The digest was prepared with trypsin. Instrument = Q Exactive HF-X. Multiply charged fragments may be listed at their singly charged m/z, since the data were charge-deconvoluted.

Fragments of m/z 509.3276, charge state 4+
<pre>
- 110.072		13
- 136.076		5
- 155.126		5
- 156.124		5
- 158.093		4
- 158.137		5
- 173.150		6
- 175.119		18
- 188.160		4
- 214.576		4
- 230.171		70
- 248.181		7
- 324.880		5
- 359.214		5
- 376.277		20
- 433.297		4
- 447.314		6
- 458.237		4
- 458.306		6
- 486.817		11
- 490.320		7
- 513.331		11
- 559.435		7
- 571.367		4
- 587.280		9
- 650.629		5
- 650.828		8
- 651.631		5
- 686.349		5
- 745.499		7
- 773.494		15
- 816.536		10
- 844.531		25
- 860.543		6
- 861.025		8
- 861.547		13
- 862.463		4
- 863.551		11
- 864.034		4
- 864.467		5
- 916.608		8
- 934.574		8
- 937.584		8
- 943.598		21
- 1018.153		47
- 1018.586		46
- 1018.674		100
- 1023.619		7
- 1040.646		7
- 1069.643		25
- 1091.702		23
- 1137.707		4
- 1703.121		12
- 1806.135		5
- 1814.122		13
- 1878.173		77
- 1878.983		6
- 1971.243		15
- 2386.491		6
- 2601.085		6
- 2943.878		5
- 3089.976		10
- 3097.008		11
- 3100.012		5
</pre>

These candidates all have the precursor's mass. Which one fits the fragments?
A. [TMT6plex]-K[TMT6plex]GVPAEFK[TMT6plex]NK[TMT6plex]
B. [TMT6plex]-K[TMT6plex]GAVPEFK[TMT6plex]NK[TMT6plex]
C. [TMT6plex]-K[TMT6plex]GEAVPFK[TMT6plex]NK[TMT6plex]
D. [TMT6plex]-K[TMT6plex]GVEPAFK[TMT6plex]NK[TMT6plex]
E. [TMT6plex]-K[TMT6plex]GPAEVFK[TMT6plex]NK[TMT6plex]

Answer C: [TMT6plex]-K[TMT6plex]GEAVPFK[TMT6plex]NK[TMT6plex]. Matched fragment ions of the b and y series: 3 for A, 3 for B, 7 for C, 3 for D and 3 for E.

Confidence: 0.99
Fragment matches: [(230.171, "intact tag"), (376.277, "y1"), (490.320, "y2"), (559.435, "a1"), (745.499, "a3"), (773.494, "b3"), (816.536, "a4"), (844.531, "b4"), (943.598, "b5"), (1023.619, "b6-NH3"), (1040.646, "b6"), (1091.702, "y5")]